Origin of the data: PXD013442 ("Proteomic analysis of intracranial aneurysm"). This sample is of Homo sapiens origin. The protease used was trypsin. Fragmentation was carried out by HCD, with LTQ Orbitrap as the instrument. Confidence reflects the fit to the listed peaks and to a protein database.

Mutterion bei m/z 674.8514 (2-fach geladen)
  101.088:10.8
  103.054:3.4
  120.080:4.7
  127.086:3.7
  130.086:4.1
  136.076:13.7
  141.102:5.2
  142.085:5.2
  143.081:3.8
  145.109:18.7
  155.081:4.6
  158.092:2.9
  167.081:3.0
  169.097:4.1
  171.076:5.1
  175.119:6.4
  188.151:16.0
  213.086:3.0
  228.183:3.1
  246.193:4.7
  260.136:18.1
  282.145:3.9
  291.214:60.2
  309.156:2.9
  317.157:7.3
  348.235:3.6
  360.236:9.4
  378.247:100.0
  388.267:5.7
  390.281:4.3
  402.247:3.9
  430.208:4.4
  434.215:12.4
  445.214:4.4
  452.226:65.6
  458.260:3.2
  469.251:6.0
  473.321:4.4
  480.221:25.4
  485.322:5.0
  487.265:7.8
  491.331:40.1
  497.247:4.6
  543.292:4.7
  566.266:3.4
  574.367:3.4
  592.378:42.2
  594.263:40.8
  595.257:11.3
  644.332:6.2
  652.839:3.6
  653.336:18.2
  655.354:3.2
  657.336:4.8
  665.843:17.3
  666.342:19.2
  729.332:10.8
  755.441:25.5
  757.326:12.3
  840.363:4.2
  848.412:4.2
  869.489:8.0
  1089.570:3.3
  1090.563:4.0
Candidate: (itraq4)-DGYNYTLSK(itraq4) 99%
Chemical formula: C55[13C]6H93N13[15N]2O19
Theoretical neutral mass: 1347.6914 Da
Intensity explained: 71%
Backbone bonds with an ion: 8 of 8
From protein: Protein S100-A11 (S100A11, P31949)
Taxon: Homo sapiens
Measured neutral mass: 1347.688 Da
Peak assignments:
291.214  y1 +K(itraq4)
378.247  y2 +S
491.331  y3 +L
592.378  y4 +T
755.441  y5 +Y
869.489  y6 +N
1089.570  y8 +GY
260.136  b1 +(itraq4)-D
317.157  b2 +G
480.221  b3 +Y
594.263  b4 +N
757.326  b5 +Y
360.236  y2-H2O
473.321  y3-H2O
574.367  y4-H2O
840.363  b6-H2O
452.226  a3
566.266  a4
729.332  a5
665.843  precursor-H2O^2
666.342  precursor-NH3^2
136.076  immonium Y
145.109  intact tag